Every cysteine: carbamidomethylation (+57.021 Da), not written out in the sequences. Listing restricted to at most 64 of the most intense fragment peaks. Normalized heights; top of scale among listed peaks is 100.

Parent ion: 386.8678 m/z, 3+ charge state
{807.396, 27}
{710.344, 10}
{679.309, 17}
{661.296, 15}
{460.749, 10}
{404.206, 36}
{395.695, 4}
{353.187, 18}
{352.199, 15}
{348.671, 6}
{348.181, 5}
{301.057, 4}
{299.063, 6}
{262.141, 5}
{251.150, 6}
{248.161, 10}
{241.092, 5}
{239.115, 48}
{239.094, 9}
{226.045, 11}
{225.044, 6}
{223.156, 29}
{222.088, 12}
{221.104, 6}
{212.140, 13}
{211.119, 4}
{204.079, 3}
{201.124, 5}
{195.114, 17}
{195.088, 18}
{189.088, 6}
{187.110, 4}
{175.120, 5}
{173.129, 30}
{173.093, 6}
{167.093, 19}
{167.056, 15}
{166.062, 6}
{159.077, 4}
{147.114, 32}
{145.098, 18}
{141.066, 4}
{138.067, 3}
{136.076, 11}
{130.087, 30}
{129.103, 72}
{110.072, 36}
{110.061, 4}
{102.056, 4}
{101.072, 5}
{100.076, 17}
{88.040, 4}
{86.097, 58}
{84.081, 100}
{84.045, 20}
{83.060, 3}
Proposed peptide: THIPYREDK (confidence 99%)
Calculated mass: 1157.5829 Da
Intensity explained: 63%
Cleavages seen: 6 of 8
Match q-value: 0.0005
From protein: Casein kinase I isoform alpha (kin-19, P42168)
Protein's organism: Caenorhabditis elegans
Measured neutral mass: 1157.582 Da
Identified fragments: Imm-E-H2O 84.045 | Imm-K-NH3 84.081 | Imm-L/I 86.097 | Imm-D 88.040 | Imm-E 102.056 | Imm-H 110.072 | y1-H2O 129.103 | y1-NH3 130.087 | Imm-Y 136.076 | y1 147.114 | a2 211.119 | b2-H2O 221.104 | b2 239.115 | y2 262.141 | b3 352.199 | y8+++ 353.187 | y6-NH3++ 395.695 | y6++ 404.206 | y7++ 460.749 | internal PYRED 661.296 | y5 710.344 | y6 807.396

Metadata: Source species: Caenorhabditis elegans. Experimental condition: material: whole animals, neuronal proteins labelled by TurboID; genotype: pan-neuronal pkc-1(A160E) gain of function; pan-neuronal TurboID; time: young adult; extract: streptavidin-enriched proteins, phosphopeptides. Digest: trypsin. Spectra were recorded on Q Exactive HF using HCD fragmentation.